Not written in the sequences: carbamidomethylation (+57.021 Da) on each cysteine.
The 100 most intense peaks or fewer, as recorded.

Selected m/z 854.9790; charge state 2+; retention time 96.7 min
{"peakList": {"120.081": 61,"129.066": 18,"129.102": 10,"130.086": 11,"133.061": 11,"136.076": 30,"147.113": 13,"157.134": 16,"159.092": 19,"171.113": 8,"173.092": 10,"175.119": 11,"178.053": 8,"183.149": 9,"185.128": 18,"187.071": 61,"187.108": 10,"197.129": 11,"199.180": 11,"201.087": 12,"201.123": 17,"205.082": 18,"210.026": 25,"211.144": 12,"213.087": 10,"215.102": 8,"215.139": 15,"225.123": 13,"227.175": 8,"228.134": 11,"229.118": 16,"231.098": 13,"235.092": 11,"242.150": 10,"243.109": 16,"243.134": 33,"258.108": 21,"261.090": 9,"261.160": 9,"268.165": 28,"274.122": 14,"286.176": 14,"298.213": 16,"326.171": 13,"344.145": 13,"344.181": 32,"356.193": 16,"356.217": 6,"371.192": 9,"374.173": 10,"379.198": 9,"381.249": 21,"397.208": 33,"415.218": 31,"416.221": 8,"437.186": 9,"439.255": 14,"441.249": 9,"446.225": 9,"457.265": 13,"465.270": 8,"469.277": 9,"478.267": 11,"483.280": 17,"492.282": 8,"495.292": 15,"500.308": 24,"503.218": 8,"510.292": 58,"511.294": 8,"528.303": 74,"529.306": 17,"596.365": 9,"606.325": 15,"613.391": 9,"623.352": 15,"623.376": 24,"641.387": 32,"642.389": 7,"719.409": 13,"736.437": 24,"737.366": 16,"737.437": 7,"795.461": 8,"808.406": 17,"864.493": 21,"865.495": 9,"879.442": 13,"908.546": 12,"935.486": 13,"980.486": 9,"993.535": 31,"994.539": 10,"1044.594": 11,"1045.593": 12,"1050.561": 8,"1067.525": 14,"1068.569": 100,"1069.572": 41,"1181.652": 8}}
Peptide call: ALTELLPGILNQLGAEG - 0.99
Elemental formula: C76H129N19O25; Calculated mass: 1707.9407 Da; Error: +1.6 ppm; Protein: Transcription factor BTF3 (PLOB_00031098, A0ABN8MV21); Position in protein: 93-109; Organism: Porites lobata; Order not fixed by the main ion series: A1-L2, P7-G8, L10-Q12, L13-A15, E16-G17
Labelled peaks: y11 (1068.57), b5 (528.30), y2-H2O (187.07), b5-H2O (510.29), y11 M+1 (1069.57), b4-H2O (397.21), b6 (641.39), LTE internal (344.18), b4 (415.22), b3-H2O (268.17), b6-H2O (623.38), a5 (500.31), y3-H2O (258.11), LLPG internal (381.25), b2 (185.13), y2 (205.08), b5 M+1 (529.31), a2 (157.13), LNQ internal (356.19), PGILNQ internal (623.35), PGILN internal (495.29), b3 (286.18), LTEL internal (457.27), LTE-H2O internal (326.17), b9 (908.55), LGA internal (242.15), LGAE internal (371.19), a6 (613.39), ILNQ internal (469.28), y5 (446.23), y11-H2O (1050.56), b8 (795.46), y12 (1181.65), b5-H2O M+1 (511.29), b4 M+1 (416.22), b6 M+1 (642.39), ELL internal (356.22)

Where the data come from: This one is from Porites lobata. Coral host S9 fraction in 6 M urea, centrifuged to remove zooxanthellae; reduced, alkylated, trypsin-digested; nanoLC C18 (5-35% acetonitrile, 90 min) on Q Exactive, top-20 DDA, triplicate injections, QC every 5th injection. Experimental condition: material: coral fragment; extract: host S9 post-mitochondrial protein fraction, tryptic digest. Proteolysis: trypsin. MS/MS on Q Exactive, fragmentation by HCD.